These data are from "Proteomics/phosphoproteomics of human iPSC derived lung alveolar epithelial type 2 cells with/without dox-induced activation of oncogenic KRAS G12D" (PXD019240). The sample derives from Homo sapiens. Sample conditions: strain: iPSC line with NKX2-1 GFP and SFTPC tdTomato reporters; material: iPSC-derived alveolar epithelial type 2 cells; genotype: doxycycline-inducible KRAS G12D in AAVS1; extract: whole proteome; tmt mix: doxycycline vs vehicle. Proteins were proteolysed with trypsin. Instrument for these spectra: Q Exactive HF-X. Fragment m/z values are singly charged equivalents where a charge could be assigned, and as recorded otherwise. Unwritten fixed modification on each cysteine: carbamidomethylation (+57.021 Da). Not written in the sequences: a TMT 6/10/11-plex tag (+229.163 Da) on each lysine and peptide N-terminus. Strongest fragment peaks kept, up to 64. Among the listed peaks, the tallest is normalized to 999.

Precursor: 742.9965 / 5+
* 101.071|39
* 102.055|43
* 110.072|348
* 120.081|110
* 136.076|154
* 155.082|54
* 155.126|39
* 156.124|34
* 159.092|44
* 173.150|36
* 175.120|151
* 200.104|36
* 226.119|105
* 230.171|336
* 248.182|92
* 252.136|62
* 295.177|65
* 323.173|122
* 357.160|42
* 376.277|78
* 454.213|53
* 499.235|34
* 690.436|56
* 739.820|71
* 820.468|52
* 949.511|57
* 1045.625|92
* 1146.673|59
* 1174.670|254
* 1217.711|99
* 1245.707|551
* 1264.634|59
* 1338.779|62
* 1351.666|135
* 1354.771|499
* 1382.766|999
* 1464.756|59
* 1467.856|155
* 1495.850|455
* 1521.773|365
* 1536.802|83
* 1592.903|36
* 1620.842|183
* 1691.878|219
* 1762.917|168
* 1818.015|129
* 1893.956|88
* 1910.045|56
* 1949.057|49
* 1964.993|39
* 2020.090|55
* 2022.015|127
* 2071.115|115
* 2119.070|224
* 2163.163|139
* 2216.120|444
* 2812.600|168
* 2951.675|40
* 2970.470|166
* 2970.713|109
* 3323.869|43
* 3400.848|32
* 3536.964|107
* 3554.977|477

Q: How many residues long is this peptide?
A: 27 residues long.

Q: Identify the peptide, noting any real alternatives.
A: GQCIKEAHLPPGAMAAVGLSWEECKQR
Match confidence: very strong, 99%

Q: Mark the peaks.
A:
175.120 y1 +R
820.468 y4 +CKQ
949.511 y5 +E
1264.634 y7 +WE
1351.666 y8 +S
1464.756 y9 +L
1521.773 y10 +G
1620.842 y11 +V
1691.878 y12 +A
1762.917 y13 +A
1893.956 y14 +M
1964.993 y15 +A
2022.015 y16 +G
2119.070 y17 +P
2216.120 y18 +P
1045.625 b5
1174.670 b6 +E
1245.707 b7 +A
1382.766 b8 +H
1495.850 b9 +L
1592.903 b10 +P
1818.015 b13 +PGA
1949.057 b14 +M
2020.090 b15 +A
1146.673 a6
1217.711 a7
1354.771 a8
1467.856 a9
155.082 internal PG
226.119 internal PGA
252.136 internal PPG
323.173 internal PPGA
357.160 internal PGAM
454.213 internal PPGAM
499.235 internal PGAMAA
101.071 immonium Q
102.055 immonium E
110.072 immonium H
159.092 immonium W
230.171 whole tag